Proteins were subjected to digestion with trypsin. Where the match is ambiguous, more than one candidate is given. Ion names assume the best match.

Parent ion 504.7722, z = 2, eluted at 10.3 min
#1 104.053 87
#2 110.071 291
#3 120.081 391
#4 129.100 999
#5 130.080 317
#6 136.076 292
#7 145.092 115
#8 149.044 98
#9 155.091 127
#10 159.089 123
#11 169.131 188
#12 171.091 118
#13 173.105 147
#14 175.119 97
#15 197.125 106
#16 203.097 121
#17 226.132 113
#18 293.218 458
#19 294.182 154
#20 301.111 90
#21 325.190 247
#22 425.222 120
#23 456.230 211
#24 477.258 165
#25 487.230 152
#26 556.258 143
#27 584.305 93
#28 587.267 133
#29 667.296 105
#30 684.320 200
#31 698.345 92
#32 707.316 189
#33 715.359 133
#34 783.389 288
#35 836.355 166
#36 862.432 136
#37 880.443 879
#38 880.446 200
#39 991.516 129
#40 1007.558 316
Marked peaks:
294.18: y2
425.22: y3
556.26: y4
684.32: y5
783.39: y6
880.44: y7
715.36: b6
862.43: b7
667.30: y5-17
325.19: int PVQ
456.23: int PVQM
587.27: int PVQMM
104.05: immonium M
120.08: immonium F
Possible peptides:
  KPVQMMFK, near certain
Mods: none
Chemical formula: C46H77N11O10S2
Theoretical neutral mass: 1007.5296 Da
Bond coverage: 7 of 7
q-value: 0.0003
Precursor neutral mass: 1007.530 Da
Residues the ladder does not order: none